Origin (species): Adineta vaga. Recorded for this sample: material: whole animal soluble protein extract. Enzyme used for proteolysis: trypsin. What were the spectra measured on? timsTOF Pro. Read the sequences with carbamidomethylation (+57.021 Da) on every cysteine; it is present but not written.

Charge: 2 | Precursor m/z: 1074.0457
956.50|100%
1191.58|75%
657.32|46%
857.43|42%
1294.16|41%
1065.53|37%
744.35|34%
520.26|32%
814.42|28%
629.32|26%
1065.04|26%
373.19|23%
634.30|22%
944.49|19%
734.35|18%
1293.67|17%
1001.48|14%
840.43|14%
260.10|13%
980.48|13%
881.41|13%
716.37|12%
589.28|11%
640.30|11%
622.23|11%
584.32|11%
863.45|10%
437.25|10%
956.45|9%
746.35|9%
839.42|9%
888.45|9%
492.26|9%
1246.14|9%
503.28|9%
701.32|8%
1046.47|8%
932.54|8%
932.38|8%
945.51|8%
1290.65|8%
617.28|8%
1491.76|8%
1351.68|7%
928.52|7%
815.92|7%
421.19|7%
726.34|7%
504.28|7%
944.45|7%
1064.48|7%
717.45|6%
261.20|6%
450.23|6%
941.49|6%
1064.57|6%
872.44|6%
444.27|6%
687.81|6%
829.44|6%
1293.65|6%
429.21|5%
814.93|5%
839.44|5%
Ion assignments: 503.28 is y5; 734.35 is y7; 881.41 is y8; 980.48 is y9; 1191.58 is y11; 1290.65 is y12; 814.42 is y15^2; 944.49 is y17^2; 260.10 is b2; 373.19 is b3; 520.26 is b4; 657.32 is b5; 744.35 is b6; 857.43 is b7; 956.50 is b8; 944.45 is b17^2; 726.34 is b6-H2O; 839.42 is b7-H2O; 492.26 is a4; 629.32 is a5; 829.44 is a7; 1065.04 is precursor-H2O^2; 1065.53 is precursor-NH3^2; 437.25 is internal HSLV
Shortlist:
* CVLFHSLVPNVFCAGADLK	99%
PTMs: only the fixed ones
Monoisotopic mass: 2146.0704 Da
Explained intensity: 62%
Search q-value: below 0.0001
Observed mass: 2146.077 Da
Stretches of unproven order: C1-V2, P9-N10, C13-A14, G15-D17, L18-K19